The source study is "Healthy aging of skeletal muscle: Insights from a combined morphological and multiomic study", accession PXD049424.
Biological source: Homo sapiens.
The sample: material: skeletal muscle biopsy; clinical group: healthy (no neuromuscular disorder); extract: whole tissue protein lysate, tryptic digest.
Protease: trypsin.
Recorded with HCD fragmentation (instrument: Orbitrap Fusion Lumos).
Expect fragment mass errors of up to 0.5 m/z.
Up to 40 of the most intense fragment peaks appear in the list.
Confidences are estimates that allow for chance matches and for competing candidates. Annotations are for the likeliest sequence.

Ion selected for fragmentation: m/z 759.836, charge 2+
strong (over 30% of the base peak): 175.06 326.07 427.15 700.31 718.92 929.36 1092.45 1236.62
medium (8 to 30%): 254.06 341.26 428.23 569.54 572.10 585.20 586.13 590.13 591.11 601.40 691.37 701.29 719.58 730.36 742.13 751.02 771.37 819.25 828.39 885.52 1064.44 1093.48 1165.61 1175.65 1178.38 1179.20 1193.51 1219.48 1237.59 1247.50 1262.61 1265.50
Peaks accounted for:
  175.06 y1+
  326.07 y2+
  427.15 y3+
  590.13 y4+
  691.37 y5+
  819.25 y7+
  1178.38 y10+
  1265.50 y11+
  254.06 b2+
  341.26 b3+
  585.20 b5+
  700.31 b6+
  771.37 b7+
  828.39 b8+
  929.36 b9+
  1092.45 b10+
  1193.51 b11+
  572.10 y4-H2O+
  1247.50 y11-H2O+
  1064.44 a10+ or y9-NH3+
  751.02 p-H2O++
  428.23 y3+ isotope
  701.29 b6+ isotope
  1093.48 b10+ isotope
What it could be:
1. RPSPFDAGTYTC[Trioxidation]R (probable)
Mods: trioxidation on C12 | Molecular formula: C63H95N19O23S | Calculated mass: 1517.6569 Da | Bond coverage: 10 of 12 | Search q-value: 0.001 | Measured neutral mass: 1517.657 Da